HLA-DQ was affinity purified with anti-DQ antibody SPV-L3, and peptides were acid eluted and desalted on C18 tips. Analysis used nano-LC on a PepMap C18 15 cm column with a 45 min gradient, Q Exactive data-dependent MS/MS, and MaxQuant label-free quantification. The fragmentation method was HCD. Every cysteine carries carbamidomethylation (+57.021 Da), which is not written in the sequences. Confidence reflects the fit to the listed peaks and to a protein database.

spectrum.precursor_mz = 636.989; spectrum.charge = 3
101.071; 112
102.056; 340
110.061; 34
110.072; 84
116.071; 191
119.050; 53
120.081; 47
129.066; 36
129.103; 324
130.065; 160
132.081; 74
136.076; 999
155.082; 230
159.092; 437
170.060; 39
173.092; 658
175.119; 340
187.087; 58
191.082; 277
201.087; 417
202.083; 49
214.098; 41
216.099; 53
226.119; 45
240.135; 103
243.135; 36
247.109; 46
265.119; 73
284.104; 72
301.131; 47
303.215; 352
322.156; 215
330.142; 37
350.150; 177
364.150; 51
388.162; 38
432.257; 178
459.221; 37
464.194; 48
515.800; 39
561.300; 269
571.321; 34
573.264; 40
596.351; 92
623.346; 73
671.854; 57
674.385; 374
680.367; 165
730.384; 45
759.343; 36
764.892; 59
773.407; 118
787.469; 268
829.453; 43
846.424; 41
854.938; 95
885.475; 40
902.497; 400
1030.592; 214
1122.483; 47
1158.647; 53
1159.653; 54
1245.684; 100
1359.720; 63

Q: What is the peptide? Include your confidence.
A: AEYWNSQKDILEEKR - 0.99

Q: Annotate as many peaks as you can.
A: 175.119 y1 | 303.215 y2 | 432.257 y3 | 561.300 y4 | 674.385 y5 | 787.469 y6 | 902.497 y7 | 1030.592 y8 | 515.800 y8++ | 1158.647 y9 | 1245.684 y10 | 623.346 y10++ | 1359.720 y11 | 680.367 y11++ | 773.407 y12++ | 854.938 y13++ | 201.087 b2 | 364.150 b3 | 1122.483 b9 | 885.475 y7-NH3 | 571.321 y9-NH3++ | 671.854 y11-NH3++ | 764.892 y12-NH3++ | 846.424 y13-NH3++ | 173.092 a2 | 202.083 NS internal | 216.099 SQ internal | 243.135 LE internal | 301.131 WN internal | 322.156 YW-CO internal | 330.142 NSQ internal | 350.150 YW internal | 388.162 WNS internal | 459.221 SQKD internal | 464.194 YWN internal | 101.071 Q immonium | 102.056 E immonium | 136.076 Y immonium | 159.092 W immonium | 1159.653 y9 M+1